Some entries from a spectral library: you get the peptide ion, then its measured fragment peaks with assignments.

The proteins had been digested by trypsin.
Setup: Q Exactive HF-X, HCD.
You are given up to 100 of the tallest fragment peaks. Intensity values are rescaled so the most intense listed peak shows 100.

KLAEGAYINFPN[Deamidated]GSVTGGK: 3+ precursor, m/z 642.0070
817.415(100%) y9;
120.083(96%) imm F;
409.211(71%) y9++;
720.361(44%) y8;
733.397(37%) b7;
960.525(35%) b9;
846.483(17%) b8;
605.332(16%) y7;
136.077(15%) imm Y;
362.207(13%) y4;
570.332(11%) b6;
799.404(10%) y9-H2O;
129.104(9%) y1-H2O;
234.127(8%) internal NF-CO;
261.159(7%) y3;
1107.597(7%) b10;
228.137(7%) internal IN;
943.501(7%) b9-NH3;
482.746(6%) y10++;
554.301(5%) b10++;
689.316(5%);
300.944(5%);
103.056(4%);
715.386(4%) b7-H2O;
702.344(4%) y8-H2O;
705.400(3%) a7;
674.353(3%);
1078.526(3%) y11;
964.487(3%) y10;
492.215(3%);
249.164(3%);
391.202(3%) internal YIN;
548.310(3%) y6;
213.090(3%) internal PN[Deamidated];
557.263(3%) internal PN[Deamidated]GSVT;
1090.567(3%) b10-NH3;
442.270(2%) b4;
461.279(2%) y5;
1079.565(2%);
835.448(2%);
539.253(2%);
204.137(2%) y2;
438.204(2%);
262.122(2%) internal NF;
456.214(2%) internal PN[Deamidated]GSV;
217.100(2%);
329.149(2%) internal AEGA;
147.115(2%) y1;
423.745(2%) b8++;
277.158(2%) b6-NH3++;
270.110(2%) internal PN[Deamidated]G;
516.252(2%);
292.133(2%) internal GAY;
330.185(2%);
313.227(2%) b3;
1020.562(2%);
400.208(2%) y9-H2O++;
531.793(2%);
405.218(1%) internal GAYI;
217.137(1%);
353.204(1%);
428.224(1%);
915.503(1%);
1061.506(1%) y11-NH3;
932.521(1%);
409.650(1%);
577.302(1%);
120.091(1%);
499.297(1%) b5;
925.489(1%);
942.503(1%);
818.238(1%);
344.201(1%) y4-H2O;
106.722(1%);
552.318(1%) b6-H2O;
666.353(1%);
357.144(1%) internal PN[Deamidated]GS;
671.308(1%);
367.203(1%) b7++;
648.306(1%);
866.418(1%);
1062.523(1%);
418.002(1%);
481.274(1%);
631.280(1%);
311.137(1%);
673.361(1%);
417.728(1%);
830.415(1%)
Confidence in the match: confident

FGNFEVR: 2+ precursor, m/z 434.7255
120.083(100%) imm F;
136.078(45%);
721.372(32%) y6;
569.812(22%);
175.121(21%) y1;
601.376(20%);
113.073(16%);
664.350(16%) y5;
274.191(14%) y2;
171.152(12%);
205.100(12%) b2;
177.105(11%) a2;
161.077(11%);
550.306(11%) y4;
541.301(10%);
704.346(10%) y6-NH3;
129.104(8%);
263.142(8%);
467.764(7%);
403.234(7%) y3;
387.276(6%);
147.115(6%);
110.073(6%);
346.699(6%);
199.183(5%);
104.055(5%);
233.168(5%);
404.196(5%);
660.359(4%);
189.072(4%);
647.322(4%) y5-NH3;
486.354(4%);
431.248(4%);
119.051(4%);
612.336(4%);
147.046(4%);
330.118(4%);
156.083(4%);
411.222(4%);
169.136(3%);
773.442(3%);
254.117(3%);
302.121(3%) b3-NH3;
319.146(3%) b3;
103.056(3%);
804.416(3%);
300.924(3%);
542.287(3%);
115.088(3%);
288.206(3%);
199.148(3%);
267.120(3%);
574.321(3%);
304.102(3%);
157.136(3%);
193.100(3%);
158.095(3%) y1-NH3;
425.222(3%);
294.186(3%);
130.088(3%);
221.096(3%);
143.120(3%);
626.410(3%);
239.117(3%);
725.427(3%);
353.187(3%);
197.132(2%);
313.708(2%);
611.342(2%);
756.418(2%);
215.143(2%);
732.347(2%);
217.085(2%);
675.369(2%);
826.507(2%);
185.132(2%);
132.082(2%);
755.416(2%);
315.654(2%);
244.170(2%);
189.090(2%);
217.139(2%);
642.320(2%);
243.138(2%);
285.140(2%);
727.437(2%);
497.259(2%);
148.078(2%);
668.462(2%);
610.354(2%);
199.075(2%);
187.111(2%);
185.167(2%);
249.163(2%);
215.106(2%);
324.688(2%);
416.307(2%);
367.182(2%);
144.067(2%);
591.347(2%)
Confidence in the match: confident

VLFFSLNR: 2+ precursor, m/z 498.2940
783.424(100%) y6;
187.146(75%);
185.167(73%) a2;
636.354(49%) y5;
132.104(42%);
489.284(39%) y4;
213.162(38%) b2;
120.082(36%) imm F;
684.398(23%);
215.142(22%);
233.150(21%);
244.168(21%);
785.445(14%);
267.152(14%) internal FF-CO;
896.508(13%) y7;
702.411(13%);
767.436(13%);
251.153(12%);
683.392(11%);
613.360(10%);
110.073(9%);
398.224(9%);
465.288(8%);
571.313(8%);
766.420(8%);
570.308(7%);
701.407(7%);
175.121(7%) y1;
300.924(6%);
553.301(6%);
328.705(6%);
612.358(6%);
295.147(6%) internal FF;
469.263(6%);
666.385(5%);
402.250(5%) y3;
360.233(5%) b3;
101.073(5%);
656.403(4%);
285.140(4%);
786.458(4%);
449.768(4%);
552.299(3%);
433.250(3%);
272.138(3%) y2-NH3;
342.703(3%);
143.120(3%);
384.170(3%);
589.323(3%);
289.165(3%) y2;
370.717(3%);
261.162(3%) internal LF;
226.158(3%);
665.383(3%);
328.203(3%);
439.214(3%);
315.211(3%);
384.223(2%);
583.344(2%);
356.175(2%);
375.216(2%);
765.412(2%) y6-H2O;
472.255(2%) y4-NH3;
437.290(2%);
585.363(2%);
757.448(2%);
383.207(2%) y6-H2O++;
357.253(2%);
379.230(2%);
129.104(2%);
223.157(2%);
584.361(2%);
655.399(2%);
234.127(2%);
618.343(2%) y5-H2O;
169.135(2%);
173.094(2%);
393.229(2%);
364.239(2%);
382.180(2%) internal FFS;
588.321(2%);
749.426(2%);
201.126(2%) internal SL;
619.328(2%) y5-NH3;
741.416(2%);
638.372(2%);
815.500(2%);
147.114(2%);
451.262(2%);
320.164(2%);
740.426(2%);
385.168(2%);
130.088(2%);
342.203(1%);
338.163(1%);
457.220(1%);
417.426(1%);
229.122(1%);
385.221(1%) y3-NH3;
392.221(1%)
Confidence in the match: confident